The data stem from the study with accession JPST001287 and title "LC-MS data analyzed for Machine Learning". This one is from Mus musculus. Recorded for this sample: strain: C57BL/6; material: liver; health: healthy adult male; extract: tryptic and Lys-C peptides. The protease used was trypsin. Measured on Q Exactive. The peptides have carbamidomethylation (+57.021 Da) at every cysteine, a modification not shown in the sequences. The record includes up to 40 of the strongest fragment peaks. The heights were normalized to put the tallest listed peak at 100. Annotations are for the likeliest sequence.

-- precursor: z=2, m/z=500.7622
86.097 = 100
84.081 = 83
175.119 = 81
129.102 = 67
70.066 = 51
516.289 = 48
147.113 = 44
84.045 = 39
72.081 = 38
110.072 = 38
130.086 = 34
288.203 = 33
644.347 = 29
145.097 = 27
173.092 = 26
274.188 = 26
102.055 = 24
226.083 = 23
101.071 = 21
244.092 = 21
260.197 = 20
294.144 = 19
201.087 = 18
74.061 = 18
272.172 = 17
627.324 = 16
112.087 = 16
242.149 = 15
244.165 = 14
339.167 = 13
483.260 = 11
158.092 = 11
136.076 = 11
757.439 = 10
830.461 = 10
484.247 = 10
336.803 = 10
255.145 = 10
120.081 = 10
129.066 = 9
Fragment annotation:
175.12	y1 +R
274.19	y2 +V
516.29	y5 +GNA
644.35	y6 +Q
244.09	b2 +EN
158.09	y1-NH3
627.32	y6-NH3
226.08	b2-H2O
339.17	b3-H2O
102.06	a1
72.08	imm(V)
84.05	imm(E-H2O)
86.10	imm(L/I)
101.07	imm(Q)
112.09	imm(R-NH3)
Proposed sequence: ENLQGNAVR
ID confidence: confident, 99%
Mods: none; Molecular formula: C40H69N15O15; Calculated monoisotopic mass: 999.5098 Da; Share of listed intensity explained: 45%; Cleavages seen: 5 of 8; Neutral mass: 999.510 Da